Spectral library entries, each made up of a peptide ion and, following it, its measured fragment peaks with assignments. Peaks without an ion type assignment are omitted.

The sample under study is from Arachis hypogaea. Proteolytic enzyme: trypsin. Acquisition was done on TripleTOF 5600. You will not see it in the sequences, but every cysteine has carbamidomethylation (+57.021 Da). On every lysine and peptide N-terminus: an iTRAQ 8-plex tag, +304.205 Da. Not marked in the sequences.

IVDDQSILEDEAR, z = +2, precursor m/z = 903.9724
<pre>
418.293 (100) [b1]
1290.588 (61) [y11]
1389.648 (60) [y12]
1175.574 (45) [y10]
632.385 (43) [b3]
1060.542 (40) [y9]
175.119 (36) [y1]
375.197 (35) [y3]
517.365 (30) [b2]
</pre>
ID confidence: very strong

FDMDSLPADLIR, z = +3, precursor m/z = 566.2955
<pre>
684.395 (100) [y6]
452.280 (25) [b1]
587.348 (18) [y5]
813.361 (17) [b4]
401.282 (14) [y3]
369.213 (12) [SLPA internal]
175.119 (11) [y1]
397.208 (10) [LPAD internal]
698.333 (9) [b3]
900.411 (8) [b5]
667.380 (7) [y6-NH3]
882.381 (7) [b5-H2O]
158.092 (7) [y1-NH3]
797.481 (7) [y7]
</pre>
ID confidence: very strong

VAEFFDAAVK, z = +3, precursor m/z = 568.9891
<pre>
404.280 (100) [b1]
604.360 (88) [b3]
451.316 (65) [y1]
751.435 (65) [b4]
550.385 (59) [y2]
305.209 (30) [intact tag]
621.416 (22) [y3]
410.168 (22) [FFD internal]
1013.536 (20) [b6]
1084.548 (18) [b7]
376.289 (16) [a1]
692.450 (16) [y4]
576.362 (16) [a3]
733.420 (14) [b4-H2O]
</pre>
ID confidence: very strong

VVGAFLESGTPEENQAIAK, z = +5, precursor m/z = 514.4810
<pre>
404.280 (100) [b1]
522.349 (70) [y2]
560.365 (56) [b3]
451.316 (52) [y1]
631.409 (34) [b4]
778.465 (34) [b5]
305.210 (24) [intact tag]
503.335 (18) [b2]
598.238 (16) [PEENQ internal]
376.287 (16) [a1]
635.437 (13) [y3]
750.480 (9) [a5]
891.550 (9) [b6]
706.465 (9) [y4]
</pre>
ID confidence: very strong

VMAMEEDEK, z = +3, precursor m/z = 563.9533
<pre>
451.312 (100) [y1]
606.370 (54) [b3]
404.283 (39) [b1]
737.391 (22) [b4]
580.364 (21) [y2]
866.425 (16) [b5]
695.388 (15) [y3]
</pre>
ID confidence: very strong